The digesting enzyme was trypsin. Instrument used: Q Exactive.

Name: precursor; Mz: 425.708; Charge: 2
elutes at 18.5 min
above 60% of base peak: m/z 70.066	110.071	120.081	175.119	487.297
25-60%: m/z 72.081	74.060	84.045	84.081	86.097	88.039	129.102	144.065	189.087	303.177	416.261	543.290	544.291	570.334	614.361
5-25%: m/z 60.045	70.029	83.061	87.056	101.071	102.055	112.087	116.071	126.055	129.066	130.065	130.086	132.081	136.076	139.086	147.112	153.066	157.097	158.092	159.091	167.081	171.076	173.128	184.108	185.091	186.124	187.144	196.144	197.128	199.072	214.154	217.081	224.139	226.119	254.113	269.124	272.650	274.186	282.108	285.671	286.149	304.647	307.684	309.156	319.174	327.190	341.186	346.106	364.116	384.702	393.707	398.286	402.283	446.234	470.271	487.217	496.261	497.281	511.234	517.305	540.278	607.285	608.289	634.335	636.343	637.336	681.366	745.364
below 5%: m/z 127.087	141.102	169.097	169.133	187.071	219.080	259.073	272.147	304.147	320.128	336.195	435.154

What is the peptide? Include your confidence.
- DTM[Oxidation]ALQR	98%

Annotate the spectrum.
mz,ion
175.12,y1
303.18,y2
416.26,y3
487.30,y4
634.34,y5
217.08,b2
364.12,b3
435.15,b4
158.09,y1-NH3
286.15,y2-NH3
470.27,y4-NH3
570.33,y5-CH4SO
309.16,y5-NH3^2
199.07,b2-H2O
346.11,b3-H2O
88.04,a1
189.09,a2
393.71,parent-CH4SO^2
320.13,TM[Oxidation]A internal
74.06,immonium T
84.05,immonium Q-NH3
86.10,immonium L/I
101.07,immonium Q
112.09,immonium R-NH3

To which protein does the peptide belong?
DnaK (MEDL_37204, A0A8S3T4L3), residues 299 to 305.

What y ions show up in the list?
y1, y2, y3, y4 and y5.

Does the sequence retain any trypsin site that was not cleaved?
Zero.

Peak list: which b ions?
b2, b3 and b4.